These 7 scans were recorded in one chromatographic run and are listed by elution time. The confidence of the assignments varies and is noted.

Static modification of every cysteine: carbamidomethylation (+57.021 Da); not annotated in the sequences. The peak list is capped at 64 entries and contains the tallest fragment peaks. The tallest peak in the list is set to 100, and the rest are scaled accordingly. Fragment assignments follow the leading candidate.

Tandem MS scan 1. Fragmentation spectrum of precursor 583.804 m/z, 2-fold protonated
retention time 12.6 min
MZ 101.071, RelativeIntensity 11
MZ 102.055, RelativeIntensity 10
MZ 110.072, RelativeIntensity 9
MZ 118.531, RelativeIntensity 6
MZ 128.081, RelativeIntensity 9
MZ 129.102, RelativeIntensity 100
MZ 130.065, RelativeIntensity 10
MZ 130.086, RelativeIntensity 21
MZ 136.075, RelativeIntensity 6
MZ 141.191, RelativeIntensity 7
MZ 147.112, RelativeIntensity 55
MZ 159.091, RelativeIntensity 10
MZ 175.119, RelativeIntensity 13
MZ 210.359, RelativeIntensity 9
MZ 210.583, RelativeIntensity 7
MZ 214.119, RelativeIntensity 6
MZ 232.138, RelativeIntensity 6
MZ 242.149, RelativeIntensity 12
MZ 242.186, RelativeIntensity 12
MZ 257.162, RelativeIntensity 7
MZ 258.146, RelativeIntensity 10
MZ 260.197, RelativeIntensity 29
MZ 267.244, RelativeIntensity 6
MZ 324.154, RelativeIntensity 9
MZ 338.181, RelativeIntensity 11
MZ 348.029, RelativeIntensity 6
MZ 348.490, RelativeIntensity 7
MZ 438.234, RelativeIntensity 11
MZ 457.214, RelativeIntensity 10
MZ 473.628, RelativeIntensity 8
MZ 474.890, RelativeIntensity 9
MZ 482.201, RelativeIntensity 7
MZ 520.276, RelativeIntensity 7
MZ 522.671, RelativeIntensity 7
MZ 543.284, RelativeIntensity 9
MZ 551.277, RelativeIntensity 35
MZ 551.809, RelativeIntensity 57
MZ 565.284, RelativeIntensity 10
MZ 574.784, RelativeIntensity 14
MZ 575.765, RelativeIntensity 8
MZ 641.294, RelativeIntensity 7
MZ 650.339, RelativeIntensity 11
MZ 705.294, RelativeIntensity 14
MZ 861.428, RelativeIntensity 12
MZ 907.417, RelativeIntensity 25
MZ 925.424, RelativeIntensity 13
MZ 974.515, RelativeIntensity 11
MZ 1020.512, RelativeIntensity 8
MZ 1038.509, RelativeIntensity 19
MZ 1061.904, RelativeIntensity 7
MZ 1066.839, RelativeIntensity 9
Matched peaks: y(1) (147.112), y(2) (260.197), y(6) (650.339), y(8) (925.424), y(9) (1038.509), b(2) (242.186), b(8) (907.417), b(9) (1020.512), y(1)-H2O (129.102), y(1)-NH3 (130.086), y(8)-CH4SO (861.428), y(9)-CH4SO (974.515), precursor-CH4SO++ (551.809), imm Q (101.071), imm E (102.055)
Matches:
1. KLM[+15.9949]QSSSELK [60%]
2. another sequence or form [40%]
Observed mass: 1165.593 Da

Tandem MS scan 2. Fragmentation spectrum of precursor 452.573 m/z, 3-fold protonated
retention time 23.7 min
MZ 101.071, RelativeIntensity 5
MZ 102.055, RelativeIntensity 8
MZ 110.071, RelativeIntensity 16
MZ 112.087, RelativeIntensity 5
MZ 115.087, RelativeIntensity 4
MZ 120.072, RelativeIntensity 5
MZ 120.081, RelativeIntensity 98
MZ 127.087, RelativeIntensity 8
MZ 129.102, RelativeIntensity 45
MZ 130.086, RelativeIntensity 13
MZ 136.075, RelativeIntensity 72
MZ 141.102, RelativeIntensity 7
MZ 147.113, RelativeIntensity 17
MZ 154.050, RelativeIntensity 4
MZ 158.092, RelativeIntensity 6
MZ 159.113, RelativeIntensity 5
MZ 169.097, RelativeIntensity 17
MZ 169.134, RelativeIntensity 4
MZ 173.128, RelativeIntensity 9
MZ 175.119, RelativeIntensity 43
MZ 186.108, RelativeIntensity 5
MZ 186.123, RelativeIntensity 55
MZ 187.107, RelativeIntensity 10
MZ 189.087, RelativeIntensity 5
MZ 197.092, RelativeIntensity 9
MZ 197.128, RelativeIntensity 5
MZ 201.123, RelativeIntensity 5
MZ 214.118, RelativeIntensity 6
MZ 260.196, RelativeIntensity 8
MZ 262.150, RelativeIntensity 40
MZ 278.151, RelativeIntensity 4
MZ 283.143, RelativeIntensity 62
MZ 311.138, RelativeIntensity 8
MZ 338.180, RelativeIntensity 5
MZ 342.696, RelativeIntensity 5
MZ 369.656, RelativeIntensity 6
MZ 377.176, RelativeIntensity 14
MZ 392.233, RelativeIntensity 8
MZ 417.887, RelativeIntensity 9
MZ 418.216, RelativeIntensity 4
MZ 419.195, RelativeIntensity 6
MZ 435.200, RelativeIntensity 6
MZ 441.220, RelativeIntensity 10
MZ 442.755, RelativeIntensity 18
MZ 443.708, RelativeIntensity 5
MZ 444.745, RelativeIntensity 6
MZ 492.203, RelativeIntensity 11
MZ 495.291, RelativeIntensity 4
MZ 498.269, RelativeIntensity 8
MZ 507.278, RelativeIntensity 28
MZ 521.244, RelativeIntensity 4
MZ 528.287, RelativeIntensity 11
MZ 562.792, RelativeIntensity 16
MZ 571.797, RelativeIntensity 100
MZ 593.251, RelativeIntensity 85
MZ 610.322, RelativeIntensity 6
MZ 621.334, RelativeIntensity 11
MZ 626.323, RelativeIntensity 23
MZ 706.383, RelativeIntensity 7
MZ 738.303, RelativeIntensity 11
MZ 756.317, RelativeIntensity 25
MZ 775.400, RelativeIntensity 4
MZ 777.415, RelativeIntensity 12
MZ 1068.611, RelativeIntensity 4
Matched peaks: y(1) (175.119), y(5) (528.287), y(6)++ (342.696), y(7)++ (392.233), y(8)++ (442.755), y(9)++ (507.278), y(10)++ (571.797), y(11)++ (621.334), b(2) (214.118), y(1)-NH3 (158.092), y(9)-H2O++ (498.269), y(10)-H2O++ (562.792), b(2)-NH3 (197.092), a(2) (186.123), imm Q (101.071), imm E (102.055), imm R-NH3 (112.087)
Matches:
1. NVEETVRPGQAR [99%]
Modified residues: none; Formula: C55H94N20O20; Observed mass: 1354.697 Da
Further peaks fit a co-eluting peptide: FYTDDSR [z=2] - y(2) (262.150), b(2) (311.138), y(3) (377.176), y(4) (492.203), y(5) (593.251), y(6) (756.317)

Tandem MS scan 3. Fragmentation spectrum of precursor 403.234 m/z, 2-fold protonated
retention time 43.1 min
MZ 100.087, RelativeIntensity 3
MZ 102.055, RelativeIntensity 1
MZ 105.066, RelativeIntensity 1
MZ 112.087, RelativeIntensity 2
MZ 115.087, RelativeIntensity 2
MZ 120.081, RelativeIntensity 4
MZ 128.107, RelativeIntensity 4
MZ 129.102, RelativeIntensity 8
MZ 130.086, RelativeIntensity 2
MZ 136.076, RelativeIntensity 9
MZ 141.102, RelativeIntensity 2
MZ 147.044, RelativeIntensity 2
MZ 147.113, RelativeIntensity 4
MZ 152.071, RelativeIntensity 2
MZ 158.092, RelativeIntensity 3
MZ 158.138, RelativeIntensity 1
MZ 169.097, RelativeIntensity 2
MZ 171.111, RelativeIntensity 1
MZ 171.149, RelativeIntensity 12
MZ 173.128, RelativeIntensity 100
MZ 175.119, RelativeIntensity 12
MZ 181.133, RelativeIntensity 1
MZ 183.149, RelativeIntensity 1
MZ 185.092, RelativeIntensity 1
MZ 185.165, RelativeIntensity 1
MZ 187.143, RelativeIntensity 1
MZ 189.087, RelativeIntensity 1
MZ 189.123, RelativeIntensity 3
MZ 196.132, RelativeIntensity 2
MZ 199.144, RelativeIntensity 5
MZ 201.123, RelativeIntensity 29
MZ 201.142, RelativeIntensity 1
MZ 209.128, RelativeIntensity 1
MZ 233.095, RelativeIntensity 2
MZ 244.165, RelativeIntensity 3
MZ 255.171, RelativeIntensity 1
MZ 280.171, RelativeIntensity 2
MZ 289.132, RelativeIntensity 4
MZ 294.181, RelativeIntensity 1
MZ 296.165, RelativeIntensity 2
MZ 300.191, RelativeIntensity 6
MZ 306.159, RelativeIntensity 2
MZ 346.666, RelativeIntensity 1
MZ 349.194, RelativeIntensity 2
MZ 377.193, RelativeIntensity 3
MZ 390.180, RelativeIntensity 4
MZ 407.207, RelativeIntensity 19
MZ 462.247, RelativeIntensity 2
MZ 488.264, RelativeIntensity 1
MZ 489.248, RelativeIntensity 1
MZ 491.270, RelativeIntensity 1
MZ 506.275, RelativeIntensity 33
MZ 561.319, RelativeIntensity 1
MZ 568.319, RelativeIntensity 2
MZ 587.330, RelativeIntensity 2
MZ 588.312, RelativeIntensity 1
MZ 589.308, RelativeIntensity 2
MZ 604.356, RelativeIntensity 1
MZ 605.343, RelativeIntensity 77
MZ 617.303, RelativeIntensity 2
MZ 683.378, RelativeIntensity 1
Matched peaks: y(1) (175.119), y(2) (306.159), y(3) (407.207), y(4) (506.275), y(5) (605.343), b(2) (201.123), b(3) (300.191), y(1)-NH3 (158.092), y(2)-NH3 (289.132), y(3)-NH3 (390.180), y(4)-H2O (488.264), y(4)-NH3 (489.248), y(5)-H2O (587.330), y(5)-NH3 (588.312), a(2) (173.128), int VV-CO (171.149), int VV (199.144), int TM (233.095), imm R-NH3 (112.087)
Matches:
1. SIVVTMR [90%]
Modified residues: none; Formula: C34H64N10O10S; Protein's organism: Marchantia polymorpha; Observed mass: 804.453 Da

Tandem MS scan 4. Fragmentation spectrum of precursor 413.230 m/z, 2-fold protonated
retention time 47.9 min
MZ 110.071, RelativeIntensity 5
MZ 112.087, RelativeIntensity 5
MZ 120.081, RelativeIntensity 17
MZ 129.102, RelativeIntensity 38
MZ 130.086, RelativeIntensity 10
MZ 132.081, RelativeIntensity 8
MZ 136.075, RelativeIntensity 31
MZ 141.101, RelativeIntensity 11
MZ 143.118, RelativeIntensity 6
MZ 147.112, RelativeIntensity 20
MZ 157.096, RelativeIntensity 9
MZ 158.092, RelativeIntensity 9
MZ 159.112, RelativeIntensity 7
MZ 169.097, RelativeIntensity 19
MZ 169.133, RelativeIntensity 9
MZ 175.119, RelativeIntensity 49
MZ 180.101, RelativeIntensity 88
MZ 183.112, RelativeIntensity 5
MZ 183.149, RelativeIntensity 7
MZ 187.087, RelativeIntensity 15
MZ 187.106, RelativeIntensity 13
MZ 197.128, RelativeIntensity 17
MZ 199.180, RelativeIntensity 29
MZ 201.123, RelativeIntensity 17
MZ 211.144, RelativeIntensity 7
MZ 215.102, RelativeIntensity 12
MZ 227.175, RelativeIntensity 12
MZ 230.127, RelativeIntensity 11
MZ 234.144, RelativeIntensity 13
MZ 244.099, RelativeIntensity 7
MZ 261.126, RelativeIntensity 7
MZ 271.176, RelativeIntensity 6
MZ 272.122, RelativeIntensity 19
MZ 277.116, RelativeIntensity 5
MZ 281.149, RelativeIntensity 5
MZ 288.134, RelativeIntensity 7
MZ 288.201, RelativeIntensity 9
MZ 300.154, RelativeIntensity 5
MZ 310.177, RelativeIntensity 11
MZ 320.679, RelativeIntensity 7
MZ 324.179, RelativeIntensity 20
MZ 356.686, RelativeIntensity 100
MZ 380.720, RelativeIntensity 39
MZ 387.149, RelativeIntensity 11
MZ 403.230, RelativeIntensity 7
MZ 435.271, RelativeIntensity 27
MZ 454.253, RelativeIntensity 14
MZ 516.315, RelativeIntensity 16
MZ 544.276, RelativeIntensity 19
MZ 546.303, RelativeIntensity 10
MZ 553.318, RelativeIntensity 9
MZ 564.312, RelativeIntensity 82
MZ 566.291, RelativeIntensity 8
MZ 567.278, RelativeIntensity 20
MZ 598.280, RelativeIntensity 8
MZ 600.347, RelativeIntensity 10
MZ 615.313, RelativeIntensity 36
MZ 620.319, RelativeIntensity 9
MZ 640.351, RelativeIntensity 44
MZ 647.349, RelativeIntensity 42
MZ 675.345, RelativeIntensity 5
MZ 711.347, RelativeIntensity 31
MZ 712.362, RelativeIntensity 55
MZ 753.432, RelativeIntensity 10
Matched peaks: y(1) (147.112), y(2) (310.177), y(4) (544.276), y(5) (615.313), y(6) (712.362), y(6)++ (356.686), b(2) (211.144), y(1)-H2O (129.102), y(1)-NH3 (130.086), y(5)-NH3 (598.280), a(2) (183.149), imm F (120.081), imm Y (136.075)
Matches:
1. LPASFYK [85%]
2. another sequence or form [15%]
Modified residues: none; Formula: C41H60N8O10; Protein's organism: Marchantia polymorpha; Observed mass: 824.445 Da
Further peaks fit a co-eluting peptide: VDGVDISVAHAR [z=3] - y(1) (175.119), b(2) (215.102), b(3) (272.122), y(4) (454.253), y(5) (553.318), y(6) (640.351), y(7) (753.432)

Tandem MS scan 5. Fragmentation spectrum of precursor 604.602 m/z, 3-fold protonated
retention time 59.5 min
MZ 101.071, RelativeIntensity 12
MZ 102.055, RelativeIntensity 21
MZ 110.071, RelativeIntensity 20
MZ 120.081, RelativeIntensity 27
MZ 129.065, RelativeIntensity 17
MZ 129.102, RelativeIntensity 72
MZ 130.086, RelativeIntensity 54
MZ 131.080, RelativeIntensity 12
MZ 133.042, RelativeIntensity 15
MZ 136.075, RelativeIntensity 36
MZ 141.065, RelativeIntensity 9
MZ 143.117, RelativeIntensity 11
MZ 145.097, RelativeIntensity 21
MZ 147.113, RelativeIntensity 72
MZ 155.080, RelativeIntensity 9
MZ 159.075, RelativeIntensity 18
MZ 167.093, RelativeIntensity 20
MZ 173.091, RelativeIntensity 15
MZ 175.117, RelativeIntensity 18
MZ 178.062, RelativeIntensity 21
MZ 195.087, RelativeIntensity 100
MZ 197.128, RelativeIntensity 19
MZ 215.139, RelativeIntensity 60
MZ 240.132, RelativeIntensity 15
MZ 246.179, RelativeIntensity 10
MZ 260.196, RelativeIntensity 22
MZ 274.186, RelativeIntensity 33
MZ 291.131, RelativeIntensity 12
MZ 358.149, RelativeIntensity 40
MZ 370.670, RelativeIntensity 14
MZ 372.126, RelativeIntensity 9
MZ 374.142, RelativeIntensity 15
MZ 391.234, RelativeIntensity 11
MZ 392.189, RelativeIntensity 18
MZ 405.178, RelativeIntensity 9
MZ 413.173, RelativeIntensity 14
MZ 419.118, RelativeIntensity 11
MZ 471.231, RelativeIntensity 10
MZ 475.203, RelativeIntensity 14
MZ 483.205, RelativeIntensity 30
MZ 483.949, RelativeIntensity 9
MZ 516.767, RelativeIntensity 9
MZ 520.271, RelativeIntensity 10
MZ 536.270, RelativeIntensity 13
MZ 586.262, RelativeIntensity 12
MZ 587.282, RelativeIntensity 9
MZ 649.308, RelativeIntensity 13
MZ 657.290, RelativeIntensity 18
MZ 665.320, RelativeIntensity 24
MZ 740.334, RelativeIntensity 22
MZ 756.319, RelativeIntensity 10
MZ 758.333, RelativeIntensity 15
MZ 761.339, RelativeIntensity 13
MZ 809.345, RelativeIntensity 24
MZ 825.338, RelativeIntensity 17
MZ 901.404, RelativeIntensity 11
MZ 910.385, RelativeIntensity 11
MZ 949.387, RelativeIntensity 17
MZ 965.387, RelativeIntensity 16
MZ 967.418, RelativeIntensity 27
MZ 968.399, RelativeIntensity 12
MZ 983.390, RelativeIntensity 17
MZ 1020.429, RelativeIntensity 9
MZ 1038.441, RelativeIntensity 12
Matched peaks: -
Matches: unidentified
Observed mass: 1810.784 Da

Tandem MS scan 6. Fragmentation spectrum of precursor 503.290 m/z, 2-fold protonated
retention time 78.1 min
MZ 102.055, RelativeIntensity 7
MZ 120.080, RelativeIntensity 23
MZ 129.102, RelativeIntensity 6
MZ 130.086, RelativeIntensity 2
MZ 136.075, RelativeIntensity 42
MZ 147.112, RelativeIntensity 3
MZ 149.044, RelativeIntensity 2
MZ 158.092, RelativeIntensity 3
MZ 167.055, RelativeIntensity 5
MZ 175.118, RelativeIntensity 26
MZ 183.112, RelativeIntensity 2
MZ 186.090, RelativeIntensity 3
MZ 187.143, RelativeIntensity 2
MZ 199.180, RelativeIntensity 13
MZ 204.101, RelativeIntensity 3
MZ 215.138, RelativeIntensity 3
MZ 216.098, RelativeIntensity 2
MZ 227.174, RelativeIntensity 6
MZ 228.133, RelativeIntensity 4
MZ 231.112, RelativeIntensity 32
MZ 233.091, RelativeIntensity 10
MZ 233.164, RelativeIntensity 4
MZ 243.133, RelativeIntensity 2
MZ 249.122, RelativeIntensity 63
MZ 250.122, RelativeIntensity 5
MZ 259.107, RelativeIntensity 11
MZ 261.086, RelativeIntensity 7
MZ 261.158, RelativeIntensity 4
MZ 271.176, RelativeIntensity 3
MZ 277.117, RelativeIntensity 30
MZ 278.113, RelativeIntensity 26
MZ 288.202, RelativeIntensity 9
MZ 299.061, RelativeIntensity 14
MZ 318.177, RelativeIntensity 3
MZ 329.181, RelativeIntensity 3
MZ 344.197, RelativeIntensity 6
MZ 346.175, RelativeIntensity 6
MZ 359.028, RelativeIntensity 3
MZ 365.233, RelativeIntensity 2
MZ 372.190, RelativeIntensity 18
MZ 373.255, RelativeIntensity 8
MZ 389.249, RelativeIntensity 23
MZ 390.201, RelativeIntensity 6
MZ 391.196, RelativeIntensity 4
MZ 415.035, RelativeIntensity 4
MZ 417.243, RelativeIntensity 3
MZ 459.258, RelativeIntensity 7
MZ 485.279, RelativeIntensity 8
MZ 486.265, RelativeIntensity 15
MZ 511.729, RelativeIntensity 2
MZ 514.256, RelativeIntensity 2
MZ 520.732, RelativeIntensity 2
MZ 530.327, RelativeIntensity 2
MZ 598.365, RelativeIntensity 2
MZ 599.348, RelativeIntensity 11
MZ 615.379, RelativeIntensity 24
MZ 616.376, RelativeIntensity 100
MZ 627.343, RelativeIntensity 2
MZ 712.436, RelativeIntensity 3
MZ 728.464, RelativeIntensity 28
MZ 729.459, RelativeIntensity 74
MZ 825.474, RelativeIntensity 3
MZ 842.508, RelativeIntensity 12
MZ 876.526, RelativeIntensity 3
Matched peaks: y(1) (175.118), y(2) (288.202), y(3) (389.249), y(5) (616.376), y(6) (729.459), y(6)++ (365.233), y(7) (876.526), b(2) (277.117), b(3) (390.201), y(1)-NH3 (158.092), y(2)-NH3 (271.176), y(4)-NH3 (486.265), y(5)-H2O (598.365), y(5)-NH3 (599.348), y(6)-NH3 (712.436), b(2)-H2O (259.107), b(3)-H2O (372.190), b(4)-H2O (485.279), a(1) (102.055), a(2) (249.122), int TL-CO (187.143), int LL-CO (199.180), int TL (215.138), int NT (216.098), int LL (227.174), int LN (228.133), int FL-CO (233.164), int FL (261.158), int LNT (329.181), imm F (120.080)
Matches:
1. EFLLNTLR [85%]
2. another sequence or form [15%]
Modified residues: none; Formula: C46H76N12O13; Observed mass: 1004.565 Da

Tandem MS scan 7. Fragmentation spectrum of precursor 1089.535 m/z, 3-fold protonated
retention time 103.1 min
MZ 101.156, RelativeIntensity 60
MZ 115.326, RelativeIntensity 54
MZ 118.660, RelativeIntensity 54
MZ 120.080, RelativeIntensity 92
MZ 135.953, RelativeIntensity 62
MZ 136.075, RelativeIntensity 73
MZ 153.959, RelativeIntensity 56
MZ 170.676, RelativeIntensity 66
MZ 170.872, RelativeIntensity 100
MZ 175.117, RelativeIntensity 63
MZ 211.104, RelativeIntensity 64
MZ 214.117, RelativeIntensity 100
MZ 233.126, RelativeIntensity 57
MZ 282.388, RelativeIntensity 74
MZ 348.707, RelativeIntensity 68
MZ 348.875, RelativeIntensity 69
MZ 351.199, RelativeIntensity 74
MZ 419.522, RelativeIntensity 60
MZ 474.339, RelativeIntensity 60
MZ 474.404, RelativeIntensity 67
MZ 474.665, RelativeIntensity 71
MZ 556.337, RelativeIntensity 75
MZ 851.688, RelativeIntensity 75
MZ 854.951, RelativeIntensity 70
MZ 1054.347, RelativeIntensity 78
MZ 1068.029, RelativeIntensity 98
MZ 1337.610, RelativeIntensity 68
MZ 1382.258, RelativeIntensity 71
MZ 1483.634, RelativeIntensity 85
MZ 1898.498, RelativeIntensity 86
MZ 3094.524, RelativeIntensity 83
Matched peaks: -
Matches: none found
Observed mass: 3265.583 Da

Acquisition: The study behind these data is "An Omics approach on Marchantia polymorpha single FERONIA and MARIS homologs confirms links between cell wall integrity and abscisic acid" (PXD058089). The material is from Marchantia polymorpha. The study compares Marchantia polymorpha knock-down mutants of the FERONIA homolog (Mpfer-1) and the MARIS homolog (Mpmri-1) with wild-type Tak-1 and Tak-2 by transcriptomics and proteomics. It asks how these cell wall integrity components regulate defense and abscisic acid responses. Recorded for this sample: run type: fraction series; material: thallus with rhizoids; pooled conditions: Tak-1, Tak-2, Mpfer-1, Mpmri-1; extract: strong cation exchange fractionation; fraction: SCX fraction 8. Proteins were proteolysed with trypsin. Spectra were recorded on Q Exactive Plus using HCD fragmentation.